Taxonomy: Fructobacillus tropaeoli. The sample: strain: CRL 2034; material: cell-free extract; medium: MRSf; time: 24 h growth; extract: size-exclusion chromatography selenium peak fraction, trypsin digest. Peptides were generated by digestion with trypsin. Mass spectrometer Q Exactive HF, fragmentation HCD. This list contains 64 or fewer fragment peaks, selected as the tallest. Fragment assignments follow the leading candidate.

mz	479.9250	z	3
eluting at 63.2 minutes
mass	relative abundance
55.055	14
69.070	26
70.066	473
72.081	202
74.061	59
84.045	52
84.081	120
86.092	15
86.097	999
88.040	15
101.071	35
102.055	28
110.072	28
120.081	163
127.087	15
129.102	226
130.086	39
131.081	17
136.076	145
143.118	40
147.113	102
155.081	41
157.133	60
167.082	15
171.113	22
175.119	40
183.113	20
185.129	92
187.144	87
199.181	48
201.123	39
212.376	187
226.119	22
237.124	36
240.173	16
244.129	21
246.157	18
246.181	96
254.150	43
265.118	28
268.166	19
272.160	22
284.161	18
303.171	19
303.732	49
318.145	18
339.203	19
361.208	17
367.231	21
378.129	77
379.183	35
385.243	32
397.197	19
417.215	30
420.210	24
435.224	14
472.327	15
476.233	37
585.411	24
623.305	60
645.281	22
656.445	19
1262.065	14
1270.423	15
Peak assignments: 70.066 -> imm. P; 72.081 -> imm. V; 74.061 -> y1++; 84.081 -> imm. K-NH3; 86.097 -> imm. L/I; 88.040 -> imm. D; 120.081 -> imm. F; 127.087 -> int(PG-CO); 129.102 -> y1-H2O+; 130.086 -> y1-NH3+; 136.076 -> imm. Y; 143.118 -> int(AV-CO); 147.113 -> y1+; 155.081 -> int(PG); 157.133 -> a2+; 171.113 -> int(AV); 183.113 -> int(VT-H2O); 185.129 -> b2+; 201.123 -> int(VT); 237.124 -> int(TY-CO); 246.181 -> y2+; 254.150 -> int(AVT-H2O); 265.118 -> int(TY); 268.166 -> int(PGL); 272.160 -> int(AVT); 318.145 -> int(YPG); 361.208 -> y3+; 367.231 -> b4-H2O+; 378.129 -> int(FDD); 385.243 -> b4+; 435.224 -> int(AVTY); 476.233 -> y4+; 623.305 -> y5+
Leading candidate: IAVTYPGLFDDVK - high, 98%
Calculated mass: 1436.7551 Da
Precursor mass error: -1.4 ppm
Intensity explained: 77%
Cleavages seen: 7 of 12
Protein match: Pyruvate kinase (FTRO_0020520, A0A3F3GXP2)
Measured neutral mass: 1436.753 Da